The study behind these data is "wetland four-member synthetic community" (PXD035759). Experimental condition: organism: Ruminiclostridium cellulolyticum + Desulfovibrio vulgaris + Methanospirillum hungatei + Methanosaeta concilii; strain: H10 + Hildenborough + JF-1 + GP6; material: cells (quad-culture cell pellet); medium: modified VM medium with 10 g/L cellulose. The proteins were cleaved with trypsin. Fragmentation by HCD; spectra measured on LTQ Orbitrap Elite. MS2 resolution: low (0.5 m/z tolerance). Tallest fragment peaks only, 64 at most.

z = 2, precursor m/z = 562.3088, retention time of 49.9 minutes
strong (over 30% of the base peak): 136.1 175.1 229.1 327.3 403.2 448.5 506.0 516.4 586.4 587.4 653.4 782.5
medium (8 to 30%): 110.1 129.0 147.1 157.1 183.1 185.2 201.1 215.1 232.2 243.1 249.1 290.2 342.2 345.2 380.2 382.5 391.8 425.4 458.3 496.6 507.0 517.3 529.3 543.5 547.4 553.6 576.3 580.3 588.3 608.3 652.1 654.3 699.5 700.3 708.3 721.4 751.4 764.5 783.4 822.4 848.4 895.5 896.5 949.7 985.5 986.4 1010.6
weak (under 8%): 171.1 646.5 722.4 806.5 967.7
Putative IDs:
* LDIEHLLDR - 99%
Chemical formula: C49H82N14O16; Matched intensity: 59%; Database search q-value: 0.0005; Source protein: ABC transporter related (Ccel_2909, B8I8A3); Location: 122-130; Measured neutral mass: 1122.603 Da; Peptide ends: one end was not made by the enzyme; Order not fixed by the main ion series: none
Annotated peaks: 175.1 (y1 +R) | 290.2 (y2 +D) | 403.2 (y3 +L) | 516.4 (y4 +L) | 653.4 (y5 +H) | 327.3 (y5(2+)) | 782.5 (y6 +E) | 391.8 (y6(2+)) | 895.5 (y7 +I) | 448.5 (y7(2+)) | 1010.6 (y8 +D) | 506.0 (y8(2+)) | 229.1 (b2 +LD) | 342.2 (b3 +I) | 608.3 (b5 +EH) | 721.4 (b6 +L) | 157.1 (y1-H2O) | 201.1 (a2) | 580.3 (a5) | 806.5 (a7) | 110.1 (imm(H)) | 517.3 (y4 isotope) | 654.3 (y5 isotope) | 722.4 (b6 isotope) | 783.4 (y6 isotope) | 896.5 (y7 isotope)